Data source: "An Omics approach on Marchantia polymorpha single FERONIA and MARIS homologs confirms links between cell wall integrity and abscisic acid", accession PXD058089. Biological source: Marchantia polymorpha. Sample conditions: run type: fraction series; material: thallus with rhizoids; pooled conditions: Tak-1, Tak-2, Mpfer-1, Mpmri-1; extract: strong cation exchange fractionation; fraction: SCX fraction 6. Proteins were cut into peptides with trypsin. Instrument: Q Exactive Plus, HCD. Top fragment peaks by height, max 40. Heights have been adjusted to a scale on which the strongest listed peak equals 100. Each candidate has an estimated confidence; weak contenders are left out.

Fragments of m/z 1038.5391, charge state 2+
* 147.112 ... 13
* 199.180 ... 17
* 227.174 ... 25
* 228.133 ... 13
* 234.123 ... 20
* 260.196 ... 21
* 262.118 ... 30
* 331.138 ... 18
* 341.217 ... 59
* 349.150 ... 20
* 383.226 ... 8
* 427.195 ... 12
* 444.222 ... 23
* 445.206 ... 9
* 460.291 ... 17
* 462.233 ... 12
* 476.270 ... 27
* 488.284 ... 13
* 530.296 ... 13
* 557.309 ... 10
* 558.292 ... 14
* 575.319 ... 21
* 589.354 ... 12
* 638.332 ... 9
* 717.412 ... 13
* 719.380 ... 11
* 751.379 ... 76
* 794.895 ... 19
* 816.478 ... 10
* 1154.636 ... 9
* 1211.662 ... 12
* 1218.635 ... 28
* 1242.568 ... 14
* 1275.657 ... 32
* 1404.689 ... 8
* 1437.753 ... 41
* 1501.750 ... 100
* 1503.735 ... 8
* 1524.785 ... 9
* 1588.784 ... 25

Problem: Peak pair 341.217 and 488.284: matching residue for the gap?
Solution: For a gap of 147.067, the match is phenylalanine (F), with residue mass 147.068.

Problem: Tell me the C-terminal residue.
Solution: Residue: lysine (K).

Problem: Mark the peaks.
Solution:
- y1, 147.112
- a2, 199.180
- b2, 227.174
- LN internal, 228.133
- NF-CO internal, 234.123
- y2, 260.196
- NF internal, 262.118
- NFS-H2O internal, 331.138
- b3, 341.217
- NFS internal, 349.150
- a4, 460.291
- LNFS internal, 462.233
- y4, 476.270
- b4, 488.284
- b5-H2O, 557.309
- b5-NH3, 558.292
- b5, 575.319
- y5, 589.354
- y12(2+), 638.332
- y6, 717.412
- y14-CH4SO(2+), 719.380
- y14(2+), 751.379
- y15(2+), 794.895
- y7, 816.478
- y11-CH4SO, 1154.636
- y12-CH4SO, 1211.662
- y11, 1218.635
- b12-H2O, 1242.568
- y12, 1275.657
- y13, 1404.689
- y14-CH4SO, 1437.753
- y14, 1501.750
- y15-CH4SO, 1524.785
- y15, 1588.784

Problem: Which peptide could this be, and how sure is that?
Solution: LLNFSPEGPSAM[+15.9949]VQITDLK
Confidence: high